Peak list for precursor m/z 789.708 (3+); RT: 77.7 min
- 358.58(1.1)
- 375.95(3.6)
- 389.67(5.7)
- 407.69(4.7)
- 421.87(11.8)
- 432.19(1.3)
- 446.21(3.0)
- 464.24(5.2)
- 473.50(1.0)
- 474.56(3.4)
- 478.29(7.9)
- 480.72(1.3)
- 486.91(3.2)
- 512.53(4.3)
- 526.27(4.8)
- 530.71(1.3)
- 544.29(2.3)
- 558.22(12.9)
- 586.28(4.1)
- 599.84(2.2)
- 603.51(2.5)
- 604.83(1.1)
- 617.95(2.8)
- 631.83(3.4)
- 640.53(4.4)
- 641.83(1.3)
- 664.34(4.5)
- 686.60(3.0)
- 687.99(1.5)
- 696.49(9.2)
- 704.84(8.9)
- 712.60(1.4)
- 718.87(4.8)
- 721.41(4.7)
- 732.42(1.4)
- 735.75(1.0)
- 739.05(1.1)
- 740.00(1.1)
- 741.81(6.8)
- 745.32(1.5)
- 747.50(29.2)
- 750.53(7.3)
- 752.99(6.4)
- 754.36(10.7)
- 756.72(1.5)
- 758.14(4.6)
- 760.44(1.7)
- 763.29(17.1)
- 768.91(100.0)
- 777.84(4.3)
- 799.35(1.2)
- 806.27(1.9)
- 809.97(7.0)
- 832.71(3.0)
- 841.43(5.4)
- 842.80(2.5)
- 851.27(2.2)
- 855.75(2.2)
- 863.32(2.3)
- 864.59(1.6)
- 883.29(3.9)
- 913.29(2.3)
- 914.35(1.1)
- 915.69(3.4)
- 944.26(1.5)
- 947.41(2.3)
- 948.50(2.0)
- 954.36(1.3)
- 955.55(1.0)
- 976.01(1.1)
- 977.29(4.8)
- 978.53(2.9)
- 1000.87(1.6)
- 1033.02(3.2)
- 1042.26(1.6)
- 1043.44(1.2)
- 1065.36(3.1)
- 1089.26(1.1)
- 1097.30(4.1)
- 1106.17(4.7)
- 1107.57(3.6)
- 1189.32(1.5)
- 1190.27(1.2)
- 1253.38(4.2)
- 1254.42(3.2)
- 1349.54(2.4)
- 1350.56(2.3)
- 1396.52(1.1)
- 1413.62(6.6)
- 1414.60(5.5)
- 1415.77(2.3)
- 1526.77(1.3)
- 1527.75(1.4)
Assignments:
558.22 → b7++
750.53 → y6
1413.62 → y11
752.99 → b10++
1414.60 → y11 M+1
841.43 → b5
586.28 → y5-NH3
603.51 → y5
947.41 → b13++
863.32 → y7
Plausible peptides:
- (tmt)-QQAM(ox)HLC(cam)FENLM(ox)EGIER (high)
Calculated mass: 2366.1020 Da
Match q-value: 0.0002
Taxon: Homo sapiens
Measured neutral mass: 2366.102 Da

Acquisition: The sample was prepared from Homo sapiens. Experimental condition: run type: fraction series; material: hiPSC-derived pancreatic endocrine cells and adult pancreatic islets (mixed in TMT pool); extract: basic pH reversed-phase peptide fraction. Enzymatic digestion was performed using trypsin. Mass spectrometer Orbitrap Fusion, fragmentation CID. Fragments were measured at unit resolution, so match them within 0.5 m/z.